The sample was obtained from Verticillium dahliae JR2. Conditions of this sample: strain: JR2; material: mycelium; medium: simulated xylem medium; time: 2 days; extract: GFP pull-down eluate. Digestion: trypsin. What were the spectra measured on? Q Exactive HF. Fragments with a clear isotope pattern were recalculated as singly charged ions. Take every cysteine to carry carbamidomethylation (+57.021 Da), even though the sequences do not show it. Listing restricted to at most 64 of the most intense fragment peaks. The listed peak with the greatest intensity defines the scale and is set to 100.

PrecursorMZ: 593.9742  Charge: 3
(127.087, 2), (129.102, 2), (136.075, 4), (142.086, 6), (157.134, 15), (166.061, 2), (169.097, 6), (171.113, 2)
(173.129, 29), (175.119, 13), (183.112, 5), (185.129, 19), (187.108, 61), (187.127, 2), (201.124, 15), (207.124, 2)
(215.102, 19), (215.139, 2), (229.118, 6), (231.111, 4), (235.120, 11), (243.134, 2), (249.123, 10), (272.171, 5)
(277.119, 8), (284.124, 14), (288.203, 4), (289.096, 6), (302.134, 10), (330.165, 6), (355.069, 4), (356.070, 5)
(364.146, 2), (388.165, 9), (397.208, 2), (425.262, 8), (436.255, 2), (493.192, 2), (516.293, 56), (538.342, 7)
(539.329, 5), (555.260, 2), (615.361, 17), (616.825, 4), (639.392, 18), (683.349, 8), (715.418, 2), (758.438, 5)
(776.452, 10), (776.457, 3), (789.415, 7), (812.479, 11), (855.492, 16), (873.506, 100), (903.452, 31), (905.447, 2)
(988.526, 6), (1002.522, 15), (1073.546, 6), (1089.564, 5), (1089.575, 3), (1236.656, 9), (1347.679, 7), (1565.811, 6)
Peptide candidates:
* DVSIEFTDPHTLHIR (0.99)
Modified residues: none
Monoisotopic mass: 1778.8951 Da
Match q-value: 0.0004
Measured neutral mass: 1778.901 Da
Order not fixed by the main ion series: D1-V2
Peak annotations:
m/z 173.129: int(SI-CO)
m/z 175.119: y1
m/z 183.112: int(SI-H2O)
m/z 187.108: a2
m/z 201.124: int(SI)
m/z 207.124: int(PH-CO)
m/z 215.102: b2
m/z 215.139: int(TL)
m/z 231.111: int(FT-H2O)
m/z 235.120: int(PH)
m/z 243.134: int(IE)
m/z 249.123: int(FT)
m/z 277.119: int(EF)
m/z 284.124: b3-H2O
m/z 288.203: y2
m/z 302.134: b3
m/z 330.165: int(SIE)
m/z 397.208: b4-H2O
m/z 425.262: y3
m/z 493.192: int(EFTD)
m/z 538.342: y4
m/z 639.392: y5
m/z 683.349: y11++
m/z 758.438: y6-H2O
m/z 776.452: y6
m/z 855.492: y7-H2O
m/z 873.506: y7
m/z 988.526: y8
m/z 1089.575: y9
m/z 1236.656: y10
m/z 1347.679: y11-H2O
m/z 1565.811: y13